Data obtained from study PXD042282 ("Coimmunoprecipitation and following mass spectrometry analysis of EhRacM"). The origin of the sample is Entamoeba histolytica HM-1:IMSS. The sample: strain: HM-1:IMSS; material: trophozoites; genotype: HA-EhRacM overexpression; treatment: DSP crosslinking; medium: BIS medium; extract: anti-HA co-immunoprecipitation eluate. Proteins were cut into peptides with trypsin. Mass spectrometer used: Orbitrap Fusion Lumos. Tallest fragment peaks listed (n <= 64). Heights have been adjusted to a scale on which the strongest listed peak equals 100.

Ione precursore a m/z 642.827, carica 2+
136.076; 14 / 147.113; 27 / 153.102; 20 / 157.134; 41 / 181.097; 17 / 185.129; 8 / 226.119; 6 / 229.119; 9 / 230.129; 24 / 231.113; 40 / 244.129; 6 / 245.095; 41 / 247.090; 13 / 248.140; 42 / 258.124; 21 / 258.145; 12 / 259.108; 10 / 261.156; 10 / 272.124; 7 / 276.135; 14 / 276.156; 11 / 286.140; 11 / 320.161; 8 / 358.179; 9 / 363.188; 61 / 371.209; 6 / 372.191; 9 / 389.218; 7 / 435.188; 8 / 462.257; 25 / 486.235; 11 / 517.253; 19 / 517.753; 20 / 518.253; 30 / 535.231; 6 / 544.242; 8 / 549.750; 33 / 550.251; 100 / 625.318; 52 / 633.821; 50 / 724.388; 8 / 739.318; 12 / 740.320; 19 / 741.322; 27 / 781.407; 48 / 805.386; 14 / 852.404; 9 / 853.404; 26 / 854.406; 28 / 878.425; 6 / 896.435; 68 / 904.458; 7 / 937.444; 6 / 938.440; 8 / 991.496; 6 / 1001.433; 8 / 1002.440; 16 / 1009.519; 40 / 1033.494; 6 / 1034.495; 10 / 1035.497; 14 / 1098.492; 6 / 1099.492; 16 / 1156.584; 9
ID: QFLDGVYVSEK (0.99)
Theoretical neutral mass: 1283.6398 Da | Intensity explained: 49% | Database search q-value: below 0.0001 | Precursor neutral mass: 1283.639 Da
Fragment assignments:
136.08  imm(Y)
147.11  y1
229.12  internal-LD
248.14  a2
258.12  b2-H2O
258.15  y2-H2O
259.11  b2-NH3
272.12  internal-DGV
276.14  b2
276.16  y2
286.14  internal-LDG
320.16  internal-GVY
363.19  y3
371.21  b3-H2O
372.19  b3-NH3
389.22  b3
435.19  internal-DGVY
462.26  y4
486.24  b4-H2O
544.24  b5-NH3
625.32  y5
633.82  precursor-H2O++
724.39  y6
781.41  y7
805.39  b7-H2O
878.43  y8-H2O
896.44  y8
904.46  b8-H2O
991.50  b9-H2O
1009.52  y9
1156.58  y10